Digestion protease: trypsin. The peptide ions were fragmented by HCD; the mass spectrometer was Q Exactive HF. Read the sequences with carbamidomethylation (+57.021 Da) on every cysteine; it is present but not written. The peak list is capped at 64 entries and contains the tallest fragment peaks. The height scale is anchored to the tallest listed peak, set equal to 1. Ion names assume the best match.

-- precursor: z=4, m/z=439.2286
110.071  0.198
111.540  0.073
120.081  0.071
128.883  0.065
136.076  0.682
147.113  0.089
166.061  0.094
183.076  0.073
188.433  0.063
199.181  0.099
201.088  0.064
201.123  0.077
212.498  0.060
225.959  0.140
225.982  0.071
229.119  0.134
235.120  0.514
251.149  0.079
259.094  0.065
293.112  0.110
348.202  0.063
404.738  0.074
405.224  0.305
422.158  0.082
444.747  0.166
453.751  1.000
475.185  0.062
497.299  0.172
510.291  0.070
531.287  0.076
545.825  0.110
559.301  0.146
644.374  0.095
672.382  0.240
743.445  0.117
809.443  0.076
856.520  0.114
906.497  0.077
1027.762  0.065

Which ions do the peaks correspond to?
147.113: y1 +K
559.301: y5
672.382: y6 +I
809.443: y7 +H
405.224: y7(2+)
906.497: y8 +P
453.751: y8(2+)
510.291: y9(2+) +I
201.088: b2 +EA
183.076: b2-H2O
475.185: b4-H2O
235.120: internal-PH
251.149: internal-HI
259.094: internal-EE
293.112: internal-YE
348.202: internal-IPH
422.158: internal-YEE
110.071: imm(H)
120.081: imm(F)
136.076: imm(Y)

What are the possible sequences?
* EAYEELIPHIFAGHK 99%

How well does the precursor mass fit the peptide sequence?
The calculated m/z equals 439.2282; accordingly, the error equals +1.0 ppm.

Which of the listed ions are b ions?
b2.

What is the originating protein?
Hexose-6-phosphate dehydrogenase (glucose 1-dehydrogenase) (h6pd, A0A2U9BF73), residues 457 to 471 (shared; other genes: 1).